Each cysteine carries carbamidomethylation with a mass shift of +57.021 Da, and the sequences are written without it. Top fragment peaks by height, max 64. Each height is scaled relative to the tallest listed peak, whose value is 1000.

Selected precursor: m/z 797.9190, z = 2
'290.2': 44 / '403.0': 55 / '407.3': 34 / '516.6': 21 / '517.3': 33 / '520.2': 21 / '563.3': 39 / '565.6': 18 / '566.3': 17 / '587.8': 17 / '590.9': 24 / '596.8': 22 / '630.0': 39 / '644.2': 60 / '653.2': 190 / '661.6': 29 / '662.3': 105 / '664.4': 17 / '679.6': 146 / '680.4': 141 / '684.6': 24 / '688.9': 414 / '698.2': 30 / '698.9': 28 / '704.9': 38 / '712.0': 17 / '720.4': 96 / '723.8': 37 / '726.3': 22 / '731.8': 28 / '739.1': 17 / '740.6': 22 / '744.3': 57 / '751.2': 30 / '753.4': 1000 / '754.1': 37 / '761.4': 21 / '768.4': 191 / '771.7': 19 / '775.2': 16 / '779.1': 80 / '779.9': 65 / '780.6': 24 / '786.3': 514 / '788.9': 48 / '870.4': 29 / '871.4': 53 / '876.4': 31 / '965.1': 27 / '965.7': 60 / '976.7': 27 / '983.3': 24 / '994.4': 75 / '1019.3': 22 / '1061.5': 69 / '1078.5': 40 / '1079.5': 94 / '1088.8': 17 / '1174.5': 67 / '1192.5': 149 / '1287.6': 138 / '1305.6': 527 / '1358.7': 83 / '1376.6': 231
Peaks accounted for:
| m/z | ion |
|---|---|
| 630.0 | b5 |
| 653.2 | b11 2+ |
| 688.9 | b12 2+ |
| 753.4 | b13 2+ |
| 768.4 | b6-H2O |
| 786.3 | b6 |
| 788.9 | precursor-H2O 2+ |
| 1078.5 | y10 |
| 1079.5 | b9 |
| 1174.5 | b10-H2O |
| 1192.5 | b10 |
| 1287.6 | b11-H2O |
| 1305.6 | b11 |
| 1358.7 | b12-H2O |
| 1376.6 | b12 |
Best hit: EEEELRPPVLIAEA [0.99]
Molecular formula: C70H115N17O25
Calculated mass: 1593.8250 Da
Intensity explained: 65%
Cleavages seen: 8 of 13
Species: Oryza sativa
Neutral mass: 1593.823 Da

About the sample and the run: Material from Oryza sativa was analysed. Conditions of this sample: material: undifferentiated cultured cells; extract: tryptic digest; fraction: IEF fraction 1. Digestion: trypsin. Instrument of acquisition: LTQ Orbitrap. MS2 resolution: low (0.5 m/z tolerance).